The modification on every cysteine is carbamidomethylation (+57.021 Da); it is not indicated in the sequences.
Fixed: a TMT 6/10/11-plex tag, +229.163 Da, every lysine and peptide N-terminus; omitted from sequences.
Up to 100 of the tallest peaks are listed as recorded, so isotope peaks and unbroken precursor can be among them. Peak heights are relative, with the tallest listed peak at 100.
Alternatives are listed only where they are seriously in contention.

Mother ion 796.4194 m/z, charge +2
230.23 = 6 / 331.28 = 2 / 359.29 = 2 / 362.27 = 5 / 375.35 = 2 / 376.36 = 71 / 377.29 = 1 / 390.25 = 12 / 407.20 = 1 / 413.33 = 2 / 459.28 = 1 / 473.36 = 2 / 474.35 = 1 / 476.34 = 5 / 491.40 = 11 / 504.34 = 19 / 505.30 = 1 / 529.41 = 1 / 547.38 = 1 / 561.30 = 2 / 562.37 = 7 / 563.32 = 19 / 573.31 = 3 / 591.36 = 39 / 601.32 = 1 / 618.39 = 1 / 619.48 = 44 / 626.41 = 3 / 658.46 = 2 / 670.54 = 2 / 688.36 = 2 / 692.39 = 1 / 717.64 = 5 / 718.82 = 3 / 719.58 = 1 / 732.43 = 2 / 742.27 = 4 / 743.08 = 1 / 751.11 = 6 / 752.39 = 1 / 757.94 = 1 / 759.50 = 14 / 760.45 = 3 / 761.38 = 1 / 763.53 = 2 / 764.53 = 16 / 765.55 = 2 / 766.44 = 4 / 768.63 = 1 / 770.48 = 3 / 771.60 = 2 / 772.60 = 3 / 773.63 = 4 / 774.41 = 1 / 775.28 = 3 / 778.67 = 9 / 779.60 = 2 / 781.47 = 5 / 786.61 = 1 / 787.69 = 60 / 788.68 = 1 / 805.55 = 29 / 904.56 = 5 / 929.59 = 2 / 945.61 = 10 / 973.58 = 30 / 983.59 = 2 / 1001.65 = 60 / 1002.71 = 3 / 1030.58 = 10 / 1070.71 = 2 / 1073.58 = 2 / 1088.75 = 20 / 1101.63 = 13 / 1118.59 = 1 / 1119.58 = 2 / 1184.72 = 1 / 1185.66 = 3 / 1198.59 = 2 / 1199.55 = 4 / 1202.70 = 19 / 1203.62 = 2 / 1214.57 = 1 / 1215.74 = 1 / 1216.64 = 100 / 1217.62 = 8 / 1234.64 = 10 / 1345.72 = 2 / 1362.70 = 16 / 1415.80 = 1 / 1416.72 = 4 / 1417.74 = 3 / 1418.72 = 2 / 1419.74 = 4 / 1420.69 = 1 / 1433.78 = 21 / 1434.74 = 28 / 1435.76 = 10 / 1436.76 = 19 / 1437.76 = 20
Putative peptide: CNSPVWGADK - secure
Formula: C64[13C]8H112N16[15N]2O20S | Theoretical neutral mass: 1590.8230 Da | Matched intensity: 70% | Cleavages seen: 9 of 9 | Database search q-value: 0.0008 | Protein: Core histone macro-H2A.1 (MACROH2A1, O75367) | Position in protein: 273-282 | Observed mass: 1590.824 Da | Order taken from the database: none
Assigned peaks:
  362.27 a1
  376.36 y1
  377.29 y1 M+1
  390.25 b1
  476.34 a2
  491.40 y2
  504.34 b2
  505.30 b2 M+1
  562.37 y3
  563.32 a3
  573.31 b3-H2O
  591.36 b3
  619.48 y4
  670.54 b4-H2O
  688.36 b4
  759.50 a5
  770.48 b5-NH3
  771.60 b5-NH3 M+1
  787.69 p-H2O^2+
  805.55 y5
  904.56 y6
  945.61 a6
  973.58 b6
  983.59 y7-H2O
  1001.65 y7
  1002.71 y7 M+1
  1030.58 b7
  1088.75 y8
  1101.63 b8
  1185.66 y9-NH3
  1199.55 b9-NH3
  1202.70 y9
  1203.62 y9 M+1
  1216.64 b9
  1217.62 b9 M+1

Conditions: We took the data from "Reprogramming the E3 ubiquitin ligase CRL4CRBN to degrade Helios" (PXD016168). Taxonomy: Homo sapiens. Recorded for this sample: run type: fraction series; strain: Jurkat; material: cells; health: T-cell acute lymphoblastic leukemia cell line; time: 4 hours; tmt channels: vehicle (DMSO) x3, ALV1 1 µM, ALV2 1 µM; fraction: 24. For digestion, trypsin was used. Acquisition: CID on Orbitrap Fusion Lumos. Low-resolution MS/MS; allow 0.5 m/z on fragment masses.